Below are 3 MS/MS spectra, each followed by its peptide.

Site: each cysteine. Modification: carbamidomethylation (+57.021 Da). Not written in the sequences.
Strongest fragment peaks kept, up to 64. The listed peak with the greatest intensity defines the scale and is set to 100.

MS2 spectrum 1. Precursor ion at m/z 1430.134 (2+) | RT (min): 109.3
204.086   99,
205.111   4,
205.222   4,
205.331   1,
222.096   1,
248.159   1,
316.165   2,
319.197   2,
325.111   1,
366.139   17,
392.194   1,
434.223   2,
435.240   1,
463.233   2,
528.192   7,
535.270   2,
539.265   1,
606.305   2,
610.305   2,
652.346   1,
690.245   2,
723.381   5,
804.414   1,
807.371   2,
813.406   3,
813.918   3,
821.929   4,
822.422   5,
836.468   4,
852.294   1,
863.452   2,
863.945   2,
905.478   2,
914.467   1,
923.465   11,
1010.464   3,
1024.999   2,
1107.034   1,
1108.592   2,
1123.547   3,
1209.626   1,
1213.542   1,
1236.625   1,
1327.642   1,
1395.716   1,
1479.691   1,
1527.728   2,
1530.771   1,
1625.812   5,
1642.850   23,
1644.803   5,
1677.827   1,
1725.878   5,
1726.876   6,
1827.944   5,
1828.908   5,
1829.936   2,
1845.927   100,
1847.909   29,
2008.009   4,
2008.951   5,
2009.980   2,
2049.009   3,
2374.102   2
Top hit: APFFFLLSN(HexNAc2Hex5)ATDATK
Reliability: 90%
Molecular formula: C124H191N19O57
Bond coverage: 10 of 14
Precursor neutral mass: 2858.253 Da
Ion assignments: 204.086 = ox HexNAc, 248.159 = y2, 316.165 = b3, 319.197 = y3, 366.139 = ox HexHexNAc, 392.194 = int. PFF, 434.223 = y4, 435.240 = a4, 463.233 = b4, 528.192 = ox Hex2HexNAc, 535.270 = y5, 539.265 = int. PFFF, 606.305 = y6, 610.305 = b5, 652.346 = int. PFFFL, 723.381 = b6, 807.371 = y8, 821.929 = Y0^2, 836.468 = b7, 905.478 = b8-H2O, 923.465 = Y1^2, 1024.999 = Y2^2, 1108.592 = b10, 1209.626 = b11, 1642.850 = Y0, 1845.927 = Y1, 2049.009 = Y2

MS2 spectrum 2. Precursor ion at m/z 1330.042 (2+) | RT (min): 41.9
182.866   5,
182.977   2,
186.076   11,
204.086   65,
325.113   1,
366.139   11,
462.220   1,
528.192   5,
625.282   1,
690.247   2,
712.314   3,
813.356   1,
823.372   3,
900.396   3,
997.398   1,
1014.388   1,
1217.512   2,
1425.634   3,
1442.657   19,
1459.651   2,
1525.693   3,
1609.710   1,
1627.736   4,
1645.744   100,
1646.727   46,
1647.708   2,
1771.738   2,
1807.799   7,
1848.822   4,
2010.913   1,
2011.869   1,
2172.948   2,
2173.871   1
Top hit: SVLEN(HexNAc2Hex5)STSYDEAK
Reliability: 90%
Molecular formula: C106H171N17O61
Bond coverage: 5 of 12
Precursor neutral mass: 2658.069 Da
Ion assignments: 186.076 = ox HexNAc-H2O, 204.086 = ox HexNAc, 366.139 = ox HexHexNAc, 462.220 = y4, 528.192 = ox Hex2HexNAc, 625.282 = y5, 712.314 = y6, 813.356 = y7, 823.372 = Y1^2, 900.396 = y8, 1442.657 = Y0, 1645.744 = Y1, 1848.822 = Y2

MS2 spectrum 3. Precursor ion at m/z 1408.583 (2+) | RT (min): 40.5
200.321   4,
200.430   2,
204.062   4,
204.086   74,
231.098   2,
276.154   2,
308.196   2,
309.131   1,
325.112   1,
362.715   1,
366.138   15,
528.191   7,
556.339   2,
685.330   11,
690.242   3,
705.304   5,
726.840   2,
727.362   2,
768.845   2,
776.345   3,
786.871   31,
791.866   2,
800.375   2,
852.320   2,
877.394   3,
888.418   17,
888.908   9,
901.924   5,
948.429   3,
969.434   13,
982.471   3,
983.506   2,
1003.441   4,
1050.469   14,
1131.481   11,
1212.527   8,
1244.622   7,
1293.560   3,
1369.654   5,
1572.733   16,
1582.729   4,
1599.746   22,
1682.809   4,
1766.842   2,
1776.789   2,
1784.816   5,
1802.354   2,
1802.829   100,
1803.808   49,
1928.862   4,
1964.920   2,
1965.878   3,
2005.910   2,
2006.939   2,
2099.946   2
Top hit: TEPPLN(HexNAc2Hex5)ATAGDQEEK
Reliability: 90%
Molecular formula: C112H182N20O63
Bond coverage: 6 of 14
Precursor neutral mass: 2815.151 Da
Ion assignments: 204.086 = ox HexNAc, 231.098 = b2, 276.154 = y2, 308.196 = int. PPL, 366.138 = ox HexHexNAc, 528.191 = ox Hex2HexNAc, 685.330 = y13^2, 705.304 = y6, 776.345 = y7, 800.375 = Y0^2, 877.394 = y8, 901.924 = Y1^2, 948.429 = y9, 1003.441 = Y2^2, 1050.469 = b11-NH3, 1369.654 = y13, 1599.746 = Y0, 1802.829 = Y1, 2005.910 = Y2

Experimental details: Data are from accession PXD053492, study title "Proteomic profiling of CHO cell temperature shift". Sample: Cricetulus griseus. The sample: strain: CHO-K1 (monoclonal antibody producing); material: cells; medium: SFM-II; treatment: 37 °C (no shift). The protease used was trypsin. Instrument = Orbitrap Eclipse; fragmentation = HCD.